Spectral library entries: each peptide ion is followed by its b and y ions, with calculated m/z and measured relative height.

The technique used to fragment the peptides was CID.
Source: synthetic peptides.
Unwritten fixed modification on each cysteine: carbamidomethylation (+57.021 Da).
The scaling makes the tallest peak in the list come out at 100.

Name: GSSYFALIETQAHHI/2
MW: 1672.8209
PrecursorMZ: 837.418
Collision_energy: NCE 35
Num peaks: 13
395.156 56 b(4)
477.257 6 y(4)
566.809 6 y(10)^2
605.315 6 y(5)
706.363 100 y(6)
721.875 12 y(12)^2
726.346 12 b(7)
765.391 6 y(13)^2
771.870 19 b(14)^2
948.490 62 y(8)
1061.574 38 y(9)
1132.611 25 y(10)
1279.679 6 y(11)

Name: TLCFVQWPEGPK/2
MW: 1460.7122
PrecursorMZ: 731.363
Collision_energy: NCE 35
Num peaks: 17
301.187 5 y(3)
357.184 1 y(6)^2
375.170 6 b(3)
430.230 2 y(4)
522.238 6 b(4)
527.282 57 y(5)
621.307 18 b(5)
624.298 100 y(10)^2
713.362 64 y(6)
749.365 14 b(6)
841.420 60 y(7)
935.444 30 b(7)
940.489 28 y(8)
1087.557 26 y(9)
1161.540 5 b(9)
1218.561 3 b(10)
1247.588 12 y(10)

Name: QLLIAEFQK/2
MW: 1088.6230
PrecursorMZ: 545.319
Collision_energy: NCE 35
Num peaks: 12
242.150 7 b(2)
355.234 10 b(3)
368.205 2 y(6)^2
422.240 11 y(3)
424.747 7 y(7)^2
468.318 5 b(4)
551.282 22 y(4)
622.320 100 y(5)
668.398 1 b(6)
735.404 30 y(6)
848.488 30 y(7)
943.525 2 b(8)

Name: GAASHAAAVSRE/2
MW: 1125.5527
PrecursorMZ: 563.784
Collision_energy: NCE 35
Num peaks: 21
200.103 2 b(3)
287.135 5 b(4)
304.162 4 y(2)
316.672 1 y(6)^2
391.194 28 y(3)
412.206 2 b(10)^2
420.720 48 y(8)^2
424.194 24 b(5)
464.236 31 y(9)^2
490.262 83 y(4)
495.231 40 b(6)
499.754 45 y(10)^2
535.273 7 y(11)^2
632.336 95 y(6)
637.305 16 b(8)
703.373 100 y(7)
736.374 21 b(9)
823.406 5 b(10)
840.432 26 y(8)
927.464 9 y(9)
998.501 3 y(10)

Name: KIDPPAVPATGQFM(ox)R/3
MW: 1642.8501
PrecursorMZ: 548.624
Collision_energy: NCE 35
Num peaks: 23
322.154 1 y(2)
357.213 3 b(3)
361.216 5 b(7)^2
378.179 3 y(6)^2
409.742 5 b(8)^2
445.261 6 b(9)^2
462.224 100 y(8)^2
469.223 3 y(3)
495.785 20 b(10)^2
511.758 2 y(9)^2
524.295 4 b(11)^2
588.325 4 b(12)^2
597.281 3 y(4)
622.356 13 b(6)
644.329 2 y(12)^2
654.303 12 y(5)
661.859 3 b(13)^2
721.424 67 b(7)
735.376 4 b(14)^2
755.350 6 y(6)
826.388 2 y(7)
889.514 2 b(9)
923.440 7 y(8)

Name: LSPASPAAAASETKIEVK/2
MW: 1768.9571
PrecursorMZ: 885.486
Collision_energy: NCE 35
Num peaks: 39
298.176 1 b(3)
369.213 2 b(4)
375.224 2 y(3)
456.245 4 b(5)
488.308 2 y(4)
538.303 1 y(10)^2
553.298 2 b(6)
616.403 3 y(5)
624.335 2 b(7)
641.836 4 b(14)^2
657.867 15 y(13)^2
695.372 6 b(8)
698.378 3 b(15)^2
701.383 11 y(14)^2
717.451 5 y(6)
736.901 1 y(15)^2
762.899 4 b(16)^2
766.409 6 b(9)
785.428 100 y(16)^2
812.433 6 b(17)^2
828.944 14 y(17)^2
837.446 3 b(10)
846.493 7 y(7)
924.479 2 b(11)
933.525 8 y(8)
1004.562 15 y(9)
1053.521 3 b(12)
1075.599 16 y(10)
1146.636 5 y(11)
1154.569 2 b(13)
1217.674 3 y(12)
1282.664 3 b(14)
1314.726 49 y(13)
1395.748 4 b(15)
1401.758 7 y(14)
1472.796 2 y(15)
1524.790 8 b(16)
1569.848 1 y(16)
1623.859 4 b(17)

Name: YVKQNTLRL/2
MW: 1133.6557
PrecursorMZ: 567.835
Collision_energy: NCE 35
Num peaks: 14
263.139 7 b(2)
288.203 5 y(2)
391.234 3 b(3)
401.287 4 y(3)
436.769 100 y(7)^2
486.303 13 y(8)^2
502.335 30 y(4)
519.293 14 b(4)
616.378 27 y(5)
633.336 2 b(5)
734.383 2 b(6)
744.436 51 y(6)
847.467 3 b(7)
872.531 32 y(7)